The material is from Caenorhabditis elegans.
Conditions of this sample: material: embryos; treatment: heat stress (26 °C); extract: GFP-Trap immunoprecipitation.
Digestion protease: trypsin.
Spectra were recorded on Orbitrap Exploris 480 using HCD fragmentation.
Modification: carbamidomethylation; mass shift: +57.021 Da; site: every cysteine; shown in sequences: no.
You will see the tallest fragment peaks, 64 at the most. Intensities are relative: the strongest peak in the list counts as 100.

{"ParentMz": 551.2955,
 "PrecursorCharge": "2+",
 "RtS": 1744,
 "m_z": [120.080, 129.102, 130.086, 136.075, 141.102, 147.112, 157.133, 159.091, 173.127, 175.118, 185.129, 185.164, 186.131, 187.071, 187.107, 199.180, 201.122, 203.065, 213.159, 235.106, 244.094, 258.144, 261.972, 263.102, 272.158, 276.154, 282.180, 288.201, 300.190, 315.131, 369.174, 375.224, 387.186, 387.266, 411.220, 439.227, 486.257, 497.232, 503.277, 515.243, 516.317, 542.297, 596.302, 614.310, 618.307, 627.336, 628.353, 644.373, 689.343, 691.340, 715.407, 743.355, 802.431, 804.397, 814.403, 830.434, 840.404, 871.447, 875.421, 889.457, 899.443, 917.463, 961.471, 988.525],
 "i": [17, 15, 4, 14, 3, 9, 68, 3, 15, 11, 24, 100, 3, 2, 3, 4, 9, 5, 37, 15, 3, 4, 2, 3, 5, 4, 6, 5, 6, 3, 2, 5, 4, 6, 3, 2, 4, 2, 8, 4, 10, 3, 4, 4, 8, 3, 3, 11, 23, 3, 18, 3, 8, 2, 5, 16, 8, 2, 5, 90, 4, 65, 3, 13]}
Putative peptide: ALSDAQEVLR, probability 90%
Chemical formula: C46H80N14O17; Theoretical neutral mass: 1100.5826 Da; Mass error: -5.6 ppm; Explained intensity: 35%; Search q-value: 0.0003; Protein's organism: Caenorhabditis elegans; Measured neutral mass: 1100.576 Da; Order not shown by the fragments: A1-L2
Ion assignments: y1+ (175.118), y2+ (288.201), y3+ (387.266), y4+ (516.317), y5+ (644.373), y6+ (715.407), y7+ (830.434), y8+ (917.463), b2+ (185.129), b3+ (272.158), b4+ (387.186), b8+ (814.403), y5-NH3+ (627.336), y8-H2O+ (899.443), b4-H2O+ (369.174), a2+ (157.133), precursor-H2O++ (542.297), int DAQ (315.131), b2+ isotope (186.131)